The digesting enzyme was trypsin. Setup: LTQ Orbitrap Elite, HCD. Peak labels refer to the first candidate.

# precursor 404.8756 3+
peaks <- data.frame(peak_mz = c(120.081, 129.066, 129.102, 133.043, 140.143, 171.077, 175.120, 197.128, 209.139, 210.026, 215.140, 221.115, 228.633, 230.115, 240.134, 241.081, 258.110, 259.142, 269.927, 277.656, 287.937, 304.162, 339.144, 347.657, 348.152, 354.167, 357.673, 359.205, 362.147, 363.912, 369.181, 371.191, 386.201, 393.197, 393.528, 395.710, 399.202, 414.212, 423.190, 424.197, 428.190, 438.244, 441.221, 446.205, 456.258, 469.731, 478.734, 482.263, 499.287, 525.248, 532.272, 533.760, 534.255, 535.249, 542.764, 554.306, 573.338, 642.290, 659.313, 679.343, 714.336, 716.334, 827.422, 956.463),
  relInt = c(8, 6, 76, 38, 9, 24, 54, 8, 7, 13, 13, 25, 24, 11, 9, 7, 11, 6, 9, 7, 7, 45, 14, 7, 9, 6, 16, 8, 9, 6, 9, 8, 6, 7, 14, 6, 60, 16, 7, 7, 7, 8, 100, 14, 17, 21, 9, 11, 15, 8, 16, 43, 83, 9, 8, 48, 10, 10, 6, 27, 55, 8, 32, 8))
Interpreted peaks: y1 +R = 175.120 | y2 +E = 304.162 | y3 +H = 441.221 | y3++ = 221.115 | y4 +L = 554.306 | y4++ = 277.656 | y5 +C(cam) = 714.336 | y5++ = 357.673 | y6 +L = 827.422 | y6++ = 414.212 | y7 +E = 956.463 | y7++ = 478.734 | y8++ +Q = 542.764 | b3 +KQE = 386.201 | b4 +L = 499.287 | b5 +C(cam) = 659.313 | y3-NH3 = 424.197 | y7-H2O++ = 469.731 | y8-H2O++ = 533.760 | y8-NH3++ = 534.255 | b2-NH3 = 240.134 | b2-H2O++ = 120.081 | b3-NH3 = 369.181 | b4-NH3 = 482.263 | b5-NH3 = 642.290 | prec-NH3+++ = 399.202 | int QE-CO = 230.115 | int QE = 258.110 | int QEL = 371.191 | Imm-C(cam) = 133.043
Candidate peptides:
1. KQELC(cam)LHER [near certain, 99%]
Modified residues: carbamidomethylation on C5
Molecular formula: C50H85N17O16S
Theoretical neutral mass: 1211.6081 Da
Share of listed intensity explained: 65%
Backbone bonds with an ion: 8 of 8
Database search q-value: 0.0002
Residues the ladder does not order: none